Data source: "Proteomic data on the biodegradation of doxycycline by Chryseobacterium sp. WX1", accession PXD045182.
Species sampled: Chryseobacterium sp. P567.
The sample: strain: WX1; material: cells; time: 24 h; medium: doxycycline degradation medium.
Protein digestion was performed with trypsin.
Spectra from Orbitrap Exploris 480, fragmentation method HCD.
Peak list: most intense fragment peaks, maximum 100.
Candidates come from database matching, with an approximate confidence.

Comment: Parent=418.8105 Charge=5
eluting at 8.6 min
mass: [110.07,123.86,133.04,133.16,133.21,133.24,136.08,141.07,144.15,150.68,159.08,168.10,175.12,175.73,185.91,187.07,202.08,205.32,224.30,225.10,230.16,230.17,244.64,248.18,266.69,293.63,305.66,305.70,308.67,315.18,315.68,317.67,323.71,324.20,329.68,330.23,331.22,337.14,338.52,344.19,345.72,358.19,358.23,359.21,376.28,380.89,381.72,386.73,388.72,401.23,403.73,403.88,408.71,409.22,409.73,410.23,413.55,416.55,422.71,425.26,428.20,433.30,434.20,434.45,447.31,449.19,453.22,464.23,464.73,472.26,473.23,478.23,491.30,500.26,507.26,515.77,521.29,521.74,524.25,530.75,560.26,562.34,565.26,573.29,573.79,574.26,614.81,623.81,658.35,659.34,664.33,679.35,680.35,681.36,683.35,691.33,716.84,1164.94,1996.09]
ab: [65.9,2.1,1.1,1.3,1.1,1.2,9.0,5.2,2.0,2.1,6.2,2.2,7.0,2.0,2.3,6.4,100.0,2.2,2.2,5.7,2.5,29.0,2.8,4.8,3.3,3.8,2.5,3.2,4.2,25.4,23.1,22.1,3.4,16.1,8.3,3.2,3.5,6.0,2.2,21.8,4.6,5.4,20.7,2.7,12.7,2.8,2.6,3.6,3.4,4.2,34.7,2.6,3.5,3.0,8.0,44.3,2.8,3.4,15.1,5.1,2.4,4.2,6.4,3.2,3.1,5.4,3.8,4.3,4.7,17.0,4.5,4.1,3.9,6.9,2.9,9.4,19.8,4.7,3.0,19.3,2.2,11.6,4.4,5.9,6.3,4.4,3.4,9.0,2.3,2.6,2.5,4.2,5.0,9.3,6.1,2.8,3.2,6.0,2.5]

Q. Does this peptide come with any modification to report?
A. Affirmative: a TMT 6/10/11-plex tag on the N-terminus, carbamidomethylation on C10 and a TMT 6/10/11-plex tag on K13.

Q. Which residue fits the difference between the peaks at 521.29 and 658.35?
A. The peaks are 137.06 apart, matching histidine (H) with residue mass 137.06.

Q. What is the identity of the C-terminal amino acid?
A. Residue: lysine (K).

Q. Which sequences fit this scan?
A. [+229.1629]-QYHGETDSHC[+57.0215]NRK[+229.1629] - near certain, 99%

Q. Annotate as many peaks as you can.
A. imm. H at 110.07 | y4++ at 403.73 | whole tag at 230.17 | y5+++ at 315.18 | y6+++ at 344.19 | b1 at 358.23 | b2 at 521.29 | b7++ at 530.75 | y5++ at 472.26 | b5++ at 422.71 | y1 at 376.28 | y6++ at 515.77 | imm. Y at 136.08 | y8++ at 623.81 | b3++ at 329.68 | int(GE) at 187.07 | y7++ isotope at 573.79 | int(GE-CO) at 159.08 | y7++ at 573.29 | int(SH) at 225.10 | b4++ at 358.19 | b7-H2O++ at 521.74 | b6-H2O++ isotope at 464.73 | b6++ at 473.23 | b8++ at 574.26 | b8-H2O++ at 565.26 | b6-H2O++ at 464.23 | y10+++ at 478.23 | y8-H2O++ at 614.81 | y3++ at 323.71 | y2++ at 266.69 | a1 at 330.23 | y10++ at 716.84 | y6-NH3++ at 507.26 | b3 at 658.35 | imm. C(cam) at 133.04

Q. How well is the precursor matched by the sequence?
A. Theory gives m/z 418.8106; the error is then -0.2 ppm.

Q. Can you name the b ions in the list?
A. b1, b2, b3, b4, b5, b6, b7 and b8.

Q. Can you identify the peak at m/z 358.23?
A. Ion: b1. m/z: 358.23. Corresponds to the first residue (Q), charge 1+.

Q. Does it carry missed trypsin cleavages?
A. No cut occurred after R12, so the count is 1.